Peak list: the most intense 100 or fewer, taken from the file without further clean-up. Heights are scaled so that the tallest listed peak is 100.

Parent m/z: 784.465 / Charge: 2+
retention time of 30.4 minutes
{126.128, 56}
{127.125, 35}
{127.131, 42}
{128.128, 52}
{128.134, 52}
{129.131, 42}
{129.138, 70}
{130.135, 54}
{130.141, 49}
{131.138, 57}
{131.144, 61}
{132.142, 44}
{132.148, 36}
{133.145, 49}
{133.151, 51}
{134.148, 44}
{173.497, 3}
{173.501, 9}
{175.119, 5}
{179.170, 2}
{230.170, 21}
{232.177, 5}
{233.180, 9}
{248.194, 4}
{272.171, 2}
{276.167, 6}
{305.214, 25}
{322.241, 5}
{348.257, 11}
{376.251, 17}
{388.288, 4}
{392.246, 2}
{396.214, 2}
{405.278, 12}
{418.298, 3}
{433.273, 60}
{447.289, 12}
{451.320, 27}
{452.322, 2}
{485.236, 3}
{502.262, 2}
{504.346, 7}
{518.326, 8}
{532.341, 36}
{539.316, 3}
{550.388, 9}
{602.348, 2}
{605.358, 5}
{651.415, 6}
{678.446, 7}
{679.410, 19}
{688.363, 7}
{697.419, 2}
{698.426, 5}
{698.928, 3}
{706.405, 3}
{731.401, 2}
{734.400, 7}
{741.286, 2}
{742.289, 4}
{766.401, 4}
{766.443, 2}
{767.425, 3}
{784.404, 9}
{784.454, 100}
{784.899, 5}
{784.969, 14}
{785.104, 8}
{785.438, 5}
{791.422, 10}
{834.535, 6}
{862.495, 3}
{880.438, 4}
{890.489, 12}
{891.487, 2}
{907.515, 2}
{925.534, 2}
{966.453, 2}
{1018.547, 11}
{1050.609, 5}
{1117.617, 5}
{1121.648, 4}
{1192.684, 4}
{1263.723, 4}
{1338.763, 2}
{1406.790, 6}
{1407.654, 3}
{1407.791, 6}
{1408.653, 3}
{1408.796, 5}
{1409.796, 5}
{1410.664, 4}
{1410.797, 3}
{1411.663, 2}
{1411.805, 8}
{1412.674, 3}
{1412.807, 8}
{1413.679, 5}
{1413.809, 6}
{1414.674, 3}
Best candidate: [TMTpro]-AAASEGVQVK[TMTpro], 0.99
Elemental formula: C56[13C]14H120N14[15N]4O21 | Theoretical neutral mass: 1566.9227 Da | Intensity explained: 67% | Backbone bonds with an ion: 9 of 9 | Organism: Rattus norvegicus
Peaks accounted for: 451.320 is y1, 550.388 is y2, 678.446 is y3, 834.535 is y5, 1050.609 is y7, 1121.648 is y8, 1192.684 is y9, 376.251 is b1, 447.289 is b2, 518.326 is b3, 605.358 is b4, 734.400 is b5, 791.422 is b6, 890.489 is b7, 1018.547 is b8, 1117.617 is b9, 348.257 is a1, 706.405 is a5, 862.495 is a7, 305.214 is intact tag, 126.128 is reporter ion, 127.125 is reporter ion, 127.131 is reporter ion, 128.128 is reporter ion, 128.134 is reporter ion, 129.131 is reporter ion, 129.138 is reporter ion, 130.135 is reporter ion, 130.141 is reporter ion, 131.138 is reporter ion, 131.144 is reporter ion, 132.142 is reporter ion, 132.148 is reporter ion, 133.145 is reporter ion, 133.151 is reporter ion, 134.148 is reporter ion, 452.322 is y1 isotope, 891.487 is b7 isotope

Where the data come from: Sample species: Rattus norvegicus. The sample: material: whole brain. Peptides were generated by digestion with trypsin. Measured on Orbitrap Fusion (HCD).